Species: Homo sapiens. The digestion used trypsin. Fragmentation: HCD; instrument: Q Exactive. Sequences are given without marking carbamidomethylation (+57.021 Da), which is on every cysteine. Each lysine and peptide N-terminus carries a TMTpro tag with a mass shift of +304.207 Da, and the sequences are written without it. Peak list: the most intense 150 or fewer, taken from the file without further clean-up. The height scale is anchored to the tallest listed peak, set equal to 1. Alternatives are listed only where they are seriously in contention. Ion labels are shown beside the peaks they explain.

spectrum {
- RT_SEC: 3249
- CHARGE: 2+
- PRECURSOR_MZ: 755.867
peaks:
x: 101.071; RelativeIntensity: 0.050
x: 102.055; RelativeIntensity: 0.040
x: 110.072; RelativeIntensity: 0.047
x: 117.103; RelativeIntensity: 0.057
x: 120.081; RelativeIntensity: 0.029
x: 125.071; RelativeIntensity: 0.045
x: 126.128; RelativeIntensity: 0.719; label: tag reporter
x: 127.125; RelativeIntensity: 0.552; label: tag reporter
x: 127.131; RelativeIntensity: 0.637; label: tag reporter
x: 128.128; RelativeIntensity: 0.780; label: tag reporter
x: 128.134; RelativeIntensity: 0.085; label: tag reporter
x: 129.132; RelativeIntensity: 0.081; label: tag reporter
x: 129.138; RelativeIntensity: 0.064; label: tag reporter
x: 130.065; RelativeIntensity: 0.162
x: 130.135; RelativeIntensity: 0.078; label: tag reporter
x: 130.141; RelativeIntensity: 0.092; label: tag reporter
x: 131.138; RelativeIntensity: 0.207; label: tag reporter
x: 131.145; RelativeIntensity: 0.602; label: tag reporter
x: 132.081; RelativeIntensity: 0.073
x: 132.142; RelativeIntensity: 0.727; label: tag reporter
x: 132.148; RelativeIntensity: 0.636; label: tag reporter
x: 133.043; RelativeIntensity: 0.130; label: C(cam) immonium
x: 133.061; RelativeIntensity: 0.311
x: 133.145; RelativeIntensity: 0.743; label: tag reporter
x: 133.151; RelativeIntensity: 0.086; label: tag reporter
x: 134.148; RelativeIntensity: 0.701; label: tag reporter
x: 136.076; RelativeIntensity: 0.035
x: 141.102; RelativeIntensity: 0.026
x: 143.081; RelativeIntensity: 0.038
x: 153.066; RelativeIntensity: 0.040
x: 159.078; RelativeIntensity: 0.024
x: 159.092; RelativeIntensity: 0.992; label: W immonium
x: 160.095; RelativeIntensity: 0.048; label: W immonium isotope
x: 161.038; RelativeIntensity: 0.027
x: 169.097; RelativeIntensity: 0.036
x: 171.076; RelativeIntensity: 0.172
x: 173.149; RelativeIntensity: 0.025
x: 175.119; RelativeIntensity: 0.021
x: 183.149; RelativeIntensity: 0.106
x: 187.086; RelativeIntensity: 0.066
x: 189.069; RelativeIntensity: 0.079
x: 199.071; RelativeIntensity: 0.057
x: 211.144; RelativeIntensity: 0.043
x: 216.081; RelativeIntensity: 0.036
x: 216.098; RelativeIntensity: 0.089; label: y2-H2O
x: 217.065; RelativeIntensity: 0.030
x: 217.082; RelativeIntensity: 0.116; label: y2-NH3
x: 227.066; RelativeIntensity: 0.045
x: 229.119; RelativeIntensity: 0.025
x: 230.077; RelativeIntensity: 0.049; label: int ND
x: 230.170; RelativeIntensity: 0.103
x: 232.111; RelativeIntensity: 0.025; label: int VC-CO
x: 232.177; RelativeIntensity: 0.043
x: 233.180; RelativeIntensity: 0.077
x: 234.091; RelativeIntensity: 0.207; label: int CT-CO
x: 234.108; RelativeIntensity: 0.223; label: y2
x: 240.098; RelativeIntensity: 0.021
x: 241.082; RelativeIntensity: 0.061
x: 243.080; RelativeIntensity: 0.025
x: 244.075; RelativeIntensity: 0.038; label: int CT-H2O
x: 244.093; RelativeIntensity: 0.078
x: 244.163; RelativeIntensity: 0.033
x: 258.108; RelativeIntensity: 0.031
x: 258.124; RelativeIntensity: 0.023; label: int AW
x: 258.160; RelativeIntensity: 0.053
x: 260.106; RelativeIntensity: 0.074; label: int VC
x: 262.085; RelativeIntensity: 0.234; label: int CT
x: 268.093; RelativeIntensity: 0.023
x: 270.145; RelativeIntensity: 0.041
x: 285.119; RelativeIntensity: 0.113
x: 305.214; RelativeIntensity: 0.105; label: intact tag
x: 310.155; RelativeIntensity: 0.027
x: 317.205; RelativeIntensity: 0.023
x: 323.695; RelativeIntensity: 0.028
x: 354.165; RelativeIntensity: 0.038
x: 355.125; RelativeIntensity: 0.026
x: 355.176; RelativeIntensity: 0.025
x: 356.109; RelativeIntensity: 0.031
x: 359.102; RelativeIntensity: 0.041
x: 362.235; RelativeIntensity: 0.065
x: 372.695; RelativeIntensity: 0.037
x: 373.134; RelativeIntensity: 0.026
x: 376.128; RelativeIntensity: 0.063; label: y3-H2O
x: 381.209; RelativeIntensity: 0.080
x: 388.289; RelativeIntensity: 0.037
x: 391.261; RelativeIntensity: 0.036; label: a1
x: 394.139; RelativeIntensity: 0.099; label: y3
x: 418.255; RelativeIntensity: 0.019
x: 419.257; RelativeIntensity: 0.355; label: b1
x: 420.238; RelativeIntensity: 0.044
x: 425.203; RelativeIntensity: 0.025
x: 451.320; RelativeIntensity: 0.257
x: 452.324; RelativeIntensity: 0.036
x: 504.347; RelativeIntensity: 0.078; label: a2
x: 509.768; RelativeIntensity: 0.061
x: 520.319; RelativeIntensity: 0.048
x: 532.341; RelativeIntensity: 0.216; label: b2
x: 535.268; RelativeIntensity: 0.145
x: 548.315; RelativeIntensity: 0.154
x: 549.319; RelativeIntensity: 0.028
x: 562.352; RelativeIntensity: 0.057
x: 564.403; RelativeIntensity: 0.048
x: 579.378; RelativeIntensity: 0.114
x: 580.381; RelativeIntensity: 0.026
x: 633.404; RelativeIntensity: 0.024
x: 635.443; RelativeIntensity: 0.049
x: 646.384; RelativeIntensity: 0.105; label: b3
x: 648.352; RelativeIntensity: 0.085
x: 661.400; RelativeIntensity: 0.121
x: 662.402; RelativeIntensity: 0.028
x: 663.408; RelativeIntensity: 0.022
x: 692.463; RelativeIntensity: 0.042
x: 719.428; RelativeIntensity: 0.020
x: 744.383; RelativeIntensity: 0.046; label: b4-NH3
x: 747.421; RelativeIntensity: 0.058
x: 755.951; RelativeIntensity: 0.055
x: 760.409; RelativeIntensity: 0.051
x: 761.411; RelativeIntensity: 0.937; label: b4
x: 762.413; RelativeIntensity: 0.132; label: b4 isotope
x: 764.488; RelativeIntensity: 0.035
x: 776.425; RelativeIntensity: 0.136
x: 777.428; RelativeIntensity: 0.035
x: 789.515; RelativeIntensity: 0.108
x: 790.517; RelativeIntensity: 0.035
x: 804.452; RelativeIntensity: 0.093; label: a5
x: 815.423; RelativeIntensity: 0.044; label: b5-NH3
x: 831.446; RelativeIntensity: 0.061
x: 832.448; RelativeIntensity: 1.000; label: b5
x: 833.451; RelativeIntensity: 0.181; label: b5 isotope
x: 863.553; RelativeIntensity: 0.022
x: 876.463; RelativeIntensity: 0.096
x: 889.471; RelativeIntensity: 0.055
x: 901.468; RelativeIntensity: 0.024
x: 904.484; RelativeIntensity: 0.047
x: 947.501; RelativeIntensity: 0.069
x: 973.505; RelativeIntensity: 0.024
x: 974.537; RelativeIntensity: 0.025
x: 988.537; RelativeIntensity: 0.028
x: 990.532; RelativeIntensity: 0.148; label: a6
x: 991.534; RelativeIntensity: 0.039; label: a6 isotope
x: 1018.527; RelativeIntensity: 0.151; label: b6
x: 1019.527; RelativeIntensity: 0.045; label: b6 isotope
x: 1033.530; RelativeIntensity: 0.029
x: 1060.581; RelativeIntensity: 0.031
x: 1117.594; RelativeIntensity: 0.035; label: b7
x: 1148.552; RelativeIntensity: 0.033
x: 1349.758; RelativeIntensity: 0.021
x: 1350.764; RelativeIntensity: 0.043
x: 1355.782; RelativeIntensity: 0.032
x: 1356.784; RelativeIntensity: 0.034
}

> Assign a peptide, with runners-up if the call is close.
- NINDAWVCTN - 99%

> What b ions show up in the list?
b1, b2, b3, b4, b5, b6 and b7.